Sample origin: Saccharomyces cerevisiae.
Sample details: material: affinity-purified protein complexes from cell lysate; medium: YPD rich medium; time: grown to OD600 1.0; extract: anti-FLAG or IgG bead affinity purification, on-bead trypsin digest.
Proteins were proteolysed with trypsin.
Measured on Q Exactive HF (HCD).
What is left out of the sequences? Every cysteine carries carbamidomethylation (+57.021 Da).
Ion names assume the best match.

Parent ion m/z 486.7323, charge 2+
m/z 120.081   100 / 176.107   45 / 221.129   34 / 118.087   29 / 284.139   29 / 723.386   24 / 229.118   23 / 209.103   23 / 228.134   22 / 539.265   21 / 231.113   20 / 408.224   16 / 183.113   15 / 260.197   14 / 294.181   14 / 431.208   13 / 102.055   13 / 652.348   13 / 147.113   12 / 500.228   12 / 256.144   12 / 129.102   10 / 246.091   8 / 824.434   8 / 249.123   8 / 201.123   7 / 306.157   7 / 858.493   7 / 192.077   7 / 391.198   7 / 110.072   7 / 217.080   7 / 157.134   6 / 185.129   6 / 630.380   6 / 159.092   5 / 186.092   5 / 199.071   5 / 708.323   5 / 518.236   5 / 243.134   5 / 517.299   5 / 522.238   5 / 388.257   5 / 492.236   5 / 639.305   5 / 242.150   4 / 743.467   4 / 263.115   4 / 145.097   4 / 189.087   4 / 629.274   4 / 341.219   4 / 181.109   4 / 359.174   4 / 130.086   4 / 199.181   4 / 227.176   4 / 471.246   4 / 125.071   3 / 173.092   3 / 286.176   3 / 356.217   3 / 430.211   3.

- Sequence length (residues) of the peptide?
  The peptide is 8 residues long.

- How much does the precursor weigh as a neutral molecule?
  Mass (neutral) 971.450 Da, computed as (m/z − 1.00728) × 2.

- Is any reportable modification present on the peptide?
  None to report.

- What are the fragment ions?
  118.087 -> y1; 209.103 -> b2; 306.157 -> b3; 492.236 -> b4; 639.305 -> b5; 229.118 -> y2-H2O; 708.323 -> b6-H2O; 181.109 -> a2; 431.208 -> internal PWF; 518.236 -> internal PWFS; 102.055 -> imm(E); 110.072 -> imm(H); 120.081 -> imm(F); 159.092 -> imm(W)

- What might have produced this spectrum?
  AHPWFSEV (good, 95%)

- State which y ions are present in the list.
  y1.

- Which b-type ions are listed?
  b2, b3, b4 and b5.

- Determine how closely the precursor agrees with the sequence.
  Taking 486.7323 as the calculated m/z, the error equals -0.1 ppm.

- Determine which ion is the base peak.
  Peak at m/z 120.081, assigned imm(F): the immonium ion of phenylalanine.